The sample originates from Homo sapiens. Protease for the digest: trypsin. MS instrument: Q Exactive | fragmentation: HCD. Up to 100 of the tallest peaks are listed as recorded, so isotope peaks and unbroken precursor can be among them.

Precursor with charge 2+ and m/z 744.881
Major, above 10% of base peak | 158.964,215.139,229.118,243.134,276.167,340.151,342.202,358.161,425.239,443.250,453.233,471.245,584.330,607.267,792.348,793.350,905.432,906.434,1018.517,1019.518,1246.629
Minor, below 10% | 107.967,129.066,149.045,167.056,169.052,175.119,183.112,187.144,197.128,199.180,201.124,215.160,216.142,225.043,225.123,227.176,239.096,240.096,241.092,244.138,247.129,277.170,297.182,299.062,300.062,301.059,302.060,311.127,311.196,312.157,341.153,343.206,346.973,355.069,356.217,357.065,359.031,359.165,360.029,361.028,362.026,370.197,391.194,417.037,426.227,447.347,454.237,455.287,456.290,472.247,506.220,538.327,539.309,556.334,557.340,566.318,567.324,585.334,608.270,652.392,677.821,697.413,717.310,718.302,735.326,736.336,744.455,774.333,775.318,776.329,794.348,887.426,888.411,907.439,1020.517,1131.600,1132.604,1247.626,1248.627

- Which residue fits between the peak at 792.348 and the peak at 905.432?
  Observed difference: 113.084. Matching residue: leucine or isoleucine (L/I). Residue mass: 113.084.

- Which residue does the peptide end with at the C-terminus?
  Arginine, symbol R.

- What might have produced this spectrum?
  * EIDLLLGQTDDTR [0.99]

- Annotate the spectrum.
  175.119 is y1 | 199.180 is internal LL-CO | 201.124 is internal ID-CO | 215.139 is a2 | 216.142 is a2 isotope | 225.123 is b2-H2O | 227.176 is internal LL | 229.118 is internal ID | 243.134 is b2 | 244.138 is b2 isotope | 276.167 is y2 | 277.170 is y2 isotope | 340.151 is b3-H2O | 341.153 is b3-H2O isotope | 342.202 is internal IDL | 343.206 is internal IDL isotope | 358.161 is b3 | 359.165 is b3 isotope | 391.194 is y3 | 443.250 is a4 | 453.233 is b4-H2O | 454.237 is b4-H2O isotope | 455.287 is internal IDLL | 456.290 is internal IDLL isotope | 471.245 is b4 | 472.247 is b4 isotope | 506.220 is y4 | 556.334 is a5 | 557.340 is a5 isotope | 566.318 is b5-H2O | 567.324 is b5-H2O isotope | 584.330 is b5 | 585.334 is b5 isotope | 607.267 is y5 | 608.270 is y5 isotope | 697.413 is b6 | 717.310 is y6-H2O | 718.302 is y6-NH3 | 735.326 is y6 | 736.336 is y6 isotope | 774.333 is y7-H2O | 775.318 is y7-NH3 | 792.348 is y7 | 793.350 is y7 isotope | 794.348 is y7 2nd isotope | 887.426 is y8-H2O | 888.411 is y8-NH3 | 905.432 is y8 | 906.434 is y8 isotope | 907.439 is y8 2nd isotope | 1018.517 is y9 | 1019.518 is y9 isotope | 1020.517 is y9 2nd isotope | 1131.600 is y10 | 1132.604 is y10 isotope | 1246.629 is y11 | 1247.626 is y11 isotope | 1248.627 is y11 2nd isotope

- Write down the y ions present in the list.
  y1, y2, y3, y4, y5, y6, y7, y8, y9, y10 and y11.

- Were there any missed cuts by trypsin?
  Count: 0.

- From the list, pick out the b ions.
  b2, b3, b4, b5 and b6.

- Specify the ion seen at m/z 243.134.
  m/z 243.134 is identified as b2, representing the first 2 residues (EI), charge 1+.